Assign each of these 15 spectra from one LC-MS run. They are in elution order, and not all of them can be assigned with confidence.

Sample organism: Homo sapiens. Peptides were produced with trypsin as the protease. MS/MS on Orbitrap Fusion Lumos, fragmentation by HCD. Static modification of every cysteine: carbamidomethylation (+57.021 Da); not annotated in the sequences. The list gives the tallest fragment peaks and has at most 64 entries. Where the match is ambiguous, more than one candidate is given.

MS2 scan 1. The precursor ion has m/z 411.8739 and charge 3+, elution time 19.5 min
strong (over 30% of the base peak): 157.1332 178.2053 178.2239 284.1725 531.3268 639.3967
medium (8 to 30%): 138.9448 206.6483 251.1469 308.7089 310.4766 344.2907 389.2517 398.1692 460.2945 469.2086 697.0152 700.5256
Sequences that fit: {"QAESASEAAK(gg)K": "85%"}
Annotation: 389.2517 (y2), 398.1692 (b4-H2O), 460.2945 (y3), 469.2086 (b5-H2O), 531.3268 (y4)

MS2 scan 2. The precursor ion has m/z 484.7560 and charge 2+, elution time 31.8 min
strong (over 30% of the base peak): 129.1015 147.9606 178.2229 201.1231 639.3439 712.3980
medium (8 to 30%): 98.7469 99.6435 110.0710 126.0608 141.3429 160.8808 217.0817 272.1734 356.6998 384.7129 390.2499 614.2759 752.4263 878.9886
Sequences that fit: {"TDIYSK(gg)K": "85%"}
Annotation: 129.1015 (y1-H2O), 217.0817 (b2), 639.3439 (y4), 752.4263 (y5)

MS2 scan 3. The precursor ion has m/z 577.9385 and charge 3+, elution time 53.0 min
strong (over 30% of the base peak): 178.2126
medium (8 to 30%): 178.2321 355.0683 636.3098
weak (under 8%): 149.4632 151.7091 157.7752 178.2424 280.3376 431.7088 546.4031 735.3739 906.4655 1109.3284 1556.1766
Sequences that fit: {"IDK(gg)TDYM(ox)VGSYGPR": "60%"}
Annotation: 636.3098 (y6), 735.3739 (y7)

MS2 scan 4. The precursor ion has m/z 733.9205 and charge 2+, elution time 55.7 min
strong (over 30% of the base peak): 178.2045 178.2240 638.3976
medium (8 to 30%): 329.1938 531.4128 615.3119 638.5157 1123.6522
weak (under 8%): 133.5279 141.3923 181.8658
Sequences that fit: {"TK(gg)AEATIPLVPGR": "90%"}
Annotation: 329.1938 (y3), 615.3119 (b5), 638.3976 (y6), 1123.6522 (y11)

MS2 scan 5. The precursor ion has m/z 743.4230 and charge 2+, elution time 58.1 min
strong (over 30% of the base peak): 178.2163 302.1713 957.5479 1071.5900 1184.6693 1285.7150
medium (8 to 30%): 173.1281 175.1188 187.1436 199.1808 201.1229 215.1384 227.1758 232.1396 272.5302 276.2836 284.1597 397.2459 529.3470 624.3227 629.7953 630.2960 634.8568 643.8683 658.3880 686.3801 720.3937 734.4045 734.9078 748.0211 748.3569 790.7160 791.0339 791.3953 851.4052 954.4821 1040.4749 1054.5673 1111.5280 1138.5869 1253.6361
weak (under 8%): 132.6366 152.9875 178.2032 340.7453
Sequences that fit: {"SLTINGK(gg)EQLLR": "99%"}
Annotation: 173.1281 (a2), 175.1188 (y1), 187.1436 (internal LT-CO), 199.1808 (internal LL-CO), 201.1229 (b2), 215.1384 (internal LT), 227.1758 (internal LL), 284.1597 (b3-H2O), 302.1713 (b3), 397.2459 (b4-H2O), 529.3470 (y4), 634.8568 (y10-NH3++), 658.3880 (y5), 734.9078 (prec-NH3++), 957.5479 (y7), 1054.5673 (y8-NH3), 1071.5900 (y8), 1184.6693 (y9), 1285.7150 (y10)

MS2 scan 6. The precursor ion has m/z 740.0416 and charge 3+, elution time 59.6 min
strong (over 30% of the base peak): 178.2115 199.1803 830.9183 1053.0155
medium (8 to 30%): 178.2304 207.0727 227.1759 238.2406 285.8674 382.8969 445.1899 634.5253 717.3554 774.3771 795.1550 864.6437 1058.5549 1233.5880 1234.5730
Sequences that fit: {"ISDEILSDTIGEKKEPSDK(gg)": "25%", "ISDEILSDTIGEK(gg)KEPSDK": "20%", "ISDEILSDTIGEKK(gg)EPSDK": "10%"}
The peaks do not settle the modification site.
Annotation, assuming the first: 445.1899 (b4), 774.3771 (y13++), 830.9183 (y14++), 1053.0155 (y18++)

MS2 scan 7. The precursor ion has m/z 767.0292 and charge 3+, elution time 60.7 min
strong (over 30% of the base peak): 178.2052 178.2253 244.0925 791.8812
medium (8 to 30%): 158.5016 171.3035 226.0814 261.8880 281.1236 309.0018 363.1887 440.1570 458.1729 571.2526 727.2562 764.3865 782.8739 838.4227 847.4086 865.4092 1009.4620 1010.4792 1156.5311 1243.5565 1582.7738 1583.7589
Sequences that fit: {"ENMTLQPK(gg)SFGSTCQLSEK": "90%"}
Annotation: 226.0814 (b2-H2O), 244.0925 (b2), 363.1887 (y3), 458.1729 (b4-H2O), 571.2526 (b5-H2O), 782.8739 (y13-H2O++), 791.8812 (y13++), 865.4092 (y7), 1009.4620 (y9), 1156.5311 (y10), 1243.5565 (y11)

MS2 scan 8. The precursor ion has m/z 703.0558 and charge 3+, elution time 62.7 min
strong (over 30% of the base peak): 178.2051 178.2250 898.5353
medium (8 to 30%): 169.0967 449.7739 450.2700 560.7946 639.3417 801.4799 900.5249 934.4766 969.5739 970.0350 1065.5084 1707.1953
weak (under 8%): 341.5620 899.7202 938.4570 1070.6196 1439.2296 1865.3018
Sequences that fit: {"APPLK(gg)SSNQTAPSLNNIIK": "90%"}
Annotation: 169.0967 (b2), 449.7739 (y8++), 560.7946 (b10-H2O++), 639.3417 (internal PSLNNI), 801.4799 (y7), 898.5353 (y8), 969.5739 (y9), 970.0350 (y17++), 1070.6196 (y10)

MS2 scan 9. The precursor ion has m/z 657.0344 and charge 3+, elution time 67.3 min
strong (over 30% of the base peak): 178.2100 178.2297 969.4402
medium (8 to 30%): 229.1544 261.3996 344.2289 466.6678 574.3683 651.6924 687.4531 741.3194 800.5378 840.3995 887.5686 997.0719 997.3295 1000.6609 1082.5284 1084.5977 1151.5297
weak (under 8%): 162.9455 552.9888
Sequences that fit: {"DFNHINVELSLLGK(gg)KK": "45%", "DFNHINVELSLLGKK(gg)K": "40%"}
The peaks do not settle the modification site.
Annotation, assuming the first: 344.2289 (y5++), 574.3683 (y4), 687.4531 (y5), 800.5378 (y6), 840.3995 (b7), 887.5686 (y7), 969.4402 (b8), 1000.6609 (y8), 1082.5284 (b9)

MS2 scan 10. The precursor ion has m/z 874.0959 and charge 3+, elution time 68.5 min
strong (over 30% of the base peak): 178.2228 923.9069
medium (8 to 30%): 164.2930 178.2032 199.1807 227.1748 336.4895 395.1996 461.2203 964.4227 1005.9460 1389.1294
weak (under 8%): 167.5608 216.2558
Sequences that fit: {"LITGIIYPQNK(gg)DGEPEYNPCGK": "60%"}
Annotation: 199.1807 (a2), 227.1748 (b2), 461.2203 (y4), 923.9069 (y15++), 964.4227 (y8)

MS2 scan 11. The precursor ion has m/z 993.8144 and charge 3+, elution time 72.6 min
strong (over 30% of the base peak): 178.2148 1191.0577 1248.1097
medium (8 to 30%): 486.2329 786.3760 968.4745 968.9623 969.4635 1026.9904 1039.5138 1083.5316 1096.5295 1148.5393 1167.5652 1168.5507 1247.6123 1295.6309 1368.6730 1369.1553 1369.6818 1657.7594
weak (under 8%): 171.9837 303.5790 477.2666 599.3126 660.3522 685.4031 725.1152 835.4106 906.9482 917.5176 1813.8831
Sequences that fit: {"DQK(gg)LSELDDRADALQAGASQFETSAAK": "90%"}
Annotation: 477.2666 (y5), 486.2329 (b3), 599.3126 (b4), 786.3760 (b13++), 906.9482 (b15++), 968.4745 (y9), 968.9623 (y19++), 969.4635 (y19++ isotope), 1039.5138 (y10), 1096.5295 (y11), 1167.5652 (y12), 1191.0577 (y23++), 1247.6123 (y24++), 1248.1097 (y24++ isotope), 1295.6309 (y13), 1368.6730 (y25++)

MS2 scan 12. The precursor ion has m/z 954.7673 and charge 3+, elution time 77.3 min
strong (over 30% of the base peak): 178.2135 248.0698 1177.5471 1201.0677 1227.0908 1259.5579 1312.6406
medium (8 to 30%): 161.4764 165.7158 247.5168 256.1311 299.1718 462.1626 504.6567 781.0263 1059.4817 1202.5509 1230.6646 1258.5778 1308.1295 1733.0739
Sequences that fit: {"SCVDPWLSEHCTCPMCK(gg)LNILK": "50%", "SCVDPWLSEHCTCPMCKLNILK(gg)": "10%"}
The peaks do not settle the modification site.
Annotation, assuming the first: 248.0698 (b2), 462.1626 (b4), 1059.4817 (y16++), 1201.0677 (y18++), 1230.6646 (y9), 1258.5778 (y19++), 1308.1295 (y20++)

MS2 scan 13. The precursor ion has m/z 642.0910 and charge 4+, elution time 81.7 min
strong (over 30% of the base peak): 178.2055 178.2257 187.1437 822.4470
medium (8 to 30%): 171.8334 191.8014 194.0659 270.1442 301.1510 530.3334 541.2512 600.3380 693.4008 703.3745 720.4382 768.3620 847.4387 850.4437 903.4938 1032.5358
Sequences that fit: {"TISSLEEIVEKQGDTIEYLK(gg)R": "90%"}
Annotation: 187.1437 (a2), 530.3334 (y3), 693.4008 (y4), 822.4470 (y5), 903.4938 (y14++), 1032.5358 (y16++)

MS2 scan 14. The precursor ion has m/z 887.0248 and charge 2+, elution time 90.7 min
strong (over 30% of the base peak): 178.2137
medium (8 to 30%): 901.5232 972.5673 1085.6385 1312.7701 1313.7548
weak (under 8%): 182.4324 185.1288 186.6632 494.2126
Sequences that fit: {"LALYNLLAYVK(gg)HLK": "85%"}
Annotation: 185.1288 (b2), 901.5232 (y6), 972.5673 (y7), 1085.6385 (y8), 1312.7701 (y10)

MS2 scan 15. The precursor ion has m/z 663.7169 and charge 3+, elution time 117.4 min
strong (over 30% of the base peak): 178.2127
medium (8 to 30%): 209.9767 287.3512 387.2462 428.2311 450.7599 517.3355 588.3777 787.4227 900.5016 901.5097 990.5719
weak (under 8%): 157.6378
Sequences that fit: {"RYLPWALVASMLAGSLLK": "90%"}
Annotation: 450.7599 (b7++), 517.3355 (y5), 588.3777 (y6), 787.4227 (b6), 900.5016 (b7), 901.5097 (y9-H2O), 990.5719 (y10)